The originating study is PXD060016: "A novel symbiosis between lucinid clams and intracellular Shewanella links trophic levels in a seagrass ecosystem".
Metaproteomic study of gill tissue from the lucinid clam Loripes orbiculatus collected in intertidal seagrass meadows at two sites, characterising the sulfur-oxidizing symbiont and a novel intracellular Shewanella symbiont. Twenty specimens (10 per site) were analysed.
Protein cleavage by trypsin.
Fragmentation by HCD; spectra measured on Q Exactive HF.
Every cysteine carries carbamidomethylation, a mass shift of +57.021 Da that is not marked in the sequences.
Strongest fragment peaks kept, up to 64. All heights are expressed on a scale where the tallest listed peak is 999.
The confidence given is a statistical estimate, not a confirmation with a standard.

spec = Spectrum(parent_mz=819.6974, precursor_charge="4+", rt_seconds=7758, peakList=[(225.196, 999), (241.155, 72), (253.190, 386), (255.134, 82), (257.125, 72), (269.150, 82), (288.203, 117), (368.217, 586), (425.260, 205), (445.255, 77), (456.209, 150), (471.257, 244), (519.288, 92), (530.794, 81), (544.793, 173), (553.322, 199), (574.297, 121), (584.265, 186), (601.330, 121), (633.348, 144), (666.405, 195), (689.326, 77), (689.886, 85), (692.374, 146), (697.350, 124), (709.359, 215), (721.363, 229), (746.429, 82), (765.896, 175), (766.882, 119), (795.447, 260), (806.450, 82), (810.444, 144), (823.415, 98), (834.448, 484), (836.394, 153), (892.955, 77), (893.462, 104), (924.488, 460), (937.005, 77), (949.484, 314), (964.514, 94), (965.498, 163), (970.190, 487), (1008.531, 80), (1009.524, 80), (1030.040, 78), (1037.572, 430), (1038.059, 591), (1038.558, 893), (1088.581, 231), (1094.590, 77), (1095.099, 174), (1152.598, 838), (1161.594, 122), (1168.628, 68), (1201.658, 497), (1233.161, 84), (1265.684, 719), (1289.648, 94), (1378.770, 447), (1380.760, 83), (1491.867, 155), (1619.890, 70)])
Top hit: [+26.0157]-LLDPPIHEFLPTEQQLLLDLEELQHLR
Confidence in the match: likely, 65%
Assigned peaks:
| m/z | ion |
|---|---|
| 288.203 | y2 |
| 425.260 | y3 |
| 553.322 | y4 |
| 666.405 | y5 |
| 795.447 | y6 |
| 924.488 | y7 |
| 1037.572 | y8 |
| 519.288 | y8^2 |
| 1152.598 | y9 |
| 1265.684 | y10 |
| 633.348 | y10^2 |
| 1378.770 | y11 |
| 689.886 | y11^2 |
| 1491.867 | y12 |
| 746.429 | y12^2 |
| 1619.890 | y13 |
| 1038.059 | y17^2 |
| 692.374 | y17^3 |
| 1094.590 | y18^2 |
| 970.190 | y24^3 |
| 1008.531 | y25^3 |
| 253.190 | b2 |
| 368.217 | b3 |
| 471.257 | b8^2 |
| 1088.581 | b9 |
| 544.793 | b9^2 |
| 1201.658 | b10 |
| 601.330 | b10^2 |
| 892.955 | b15^2 |
| 225.196 | a2 |
| 257.125 | int(QQ) |
| 445.255 | int(PPIH) |
| 456.209 | int(PTEQ) |
| 574.297 | int(PPIHE) |
| 584.265 | int(PTEQQ) |
| 697.350 | int(PTEQQL) |
| 721.363 | int(PPIHEF) |
| 893.462 | b15^2 isotope |
| 1038.558 | y17^2 isotope |
| 1095.099 | y18^2 isotope |